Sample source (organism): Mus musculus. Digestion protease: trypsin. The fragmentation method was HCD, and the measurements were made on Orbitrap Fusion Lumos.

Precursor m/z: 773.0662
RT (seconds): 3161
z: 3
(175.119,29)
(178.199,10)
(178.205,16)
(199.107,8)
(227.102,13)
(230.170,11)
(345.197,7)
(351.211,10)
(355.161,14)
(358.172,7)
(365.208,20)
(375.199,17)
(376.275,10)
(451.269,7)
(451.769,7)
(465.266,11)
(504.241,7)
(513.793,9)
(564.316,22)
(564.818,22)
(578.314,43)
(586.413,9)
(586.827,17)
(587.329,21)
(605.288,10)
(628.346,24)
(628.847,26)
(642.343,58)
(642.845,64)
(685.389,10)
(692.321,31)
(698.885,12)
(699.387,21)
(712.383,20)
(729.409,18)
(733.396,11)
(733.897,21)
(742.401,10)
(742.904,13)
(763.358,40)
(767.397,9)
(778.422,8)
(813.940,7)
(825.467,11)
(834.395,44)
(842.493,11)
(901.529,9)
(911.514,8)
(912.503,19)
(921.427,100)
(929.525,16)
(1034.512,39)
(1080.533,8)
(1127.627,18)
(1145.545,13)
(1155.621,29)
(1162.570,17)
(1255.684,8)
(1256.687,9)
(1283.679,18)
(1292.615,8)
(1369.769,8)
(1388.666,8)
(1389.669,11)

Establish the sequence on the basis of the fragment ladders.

The uncharged mass of the precursor at m/z 773.0662 (3+) is 2316.177 Da.

Start at 19.018 (water plus a proton) and follow the y series from the C-terminus:
y1 175.119: +156.101 = R
y3 375.199: +200.080 = a gap that may be A + E (this step gives no order)
y4 504.241: +129.042 = E
y5 605.288: +101.047 = T
y6 692.321: +87.033 = S
y7 763.358: +71.037 = A
y8 834.395: +71.037 = A
y9 921.427: +87.032 = S
y10 1034.512: +113.085 = L/I
y11 1162.570: +128.058 = Q
y13 1388.666: +226.096 = a gap that may be E + P (this step gives no order)
Delta mass, final y ion to intact peptide (MH+): 928.52 = a stretch that the mass alone does not identify

b ladder, starting at 1.007 for a proton, read from the N-terminus:
b1 345.197: +344.190 = D with the terminal +229.16
b? 729.409: +384.212 = a stretch that the mass alone does not identify
b? 842.493: +113.084 = L/I
b? 929.525: +87.032 = S
b? 1155.621: +226.096 = a gap that may be E + P (this step gives no order)
b? 1283.679: +128.058 = Q

That gives [TMT6plex]-D[384.212]LS[226.096]QLSAASTE[200.080]R; these steps do not settle the rest. L = Leu or Ile.

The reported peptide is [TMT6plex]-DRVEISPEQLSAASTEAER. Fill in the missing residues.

384.212 = RVE (calculated 384.212)
226.096 = PE (calculated 226.095)
200.080 = AE (calculated 200.080)
Peptide mass: 2316.176 Da (calculated).

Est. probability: 0.99
Explained peaks: y1 = 175.119, int. PE-CO = 199.107, int. PE = 227.102, whole tag = 230.170, b1 = 345.197, int. PEQ = 355.161, y3-NH3 = 358.172, b4++ = 365.208, y3 = 375.199, b6++ = 465.266, y4 = 504.241, b7++ = 513.793, b8++ = 578.314, y5 = 605.288, b9++ = 642.343, b9++ isotope = 642.845, y6 = 692.321, b10++ = 698.885, b10++ isotope = 699.387, b4-NH3 = 712.383, b4 = 729.409, b11-H2O++ = 733.396, b11++ = 742.401, b11++ isotope = 742.904, y7 = 763.358, prec-NH3+++ = 767.397, b5-NH3 = 825.467, y8 = 834.395, b5 = 842.493, a6 = 901.529, b6-H2O = 911.514, b6-NH3 = 912.503, y9 = 921.427, b6 = 929.525, y10 = 1034.512, a8 = 1127.627, y11-NH3 = 1145.545, b8 = 1155.621, y11 = 1162.570, a9 = 1255.684, a9 isotope = 1256.687, b9 = 1283.679, y13 = 1388.666, y13 isotope = 1389.669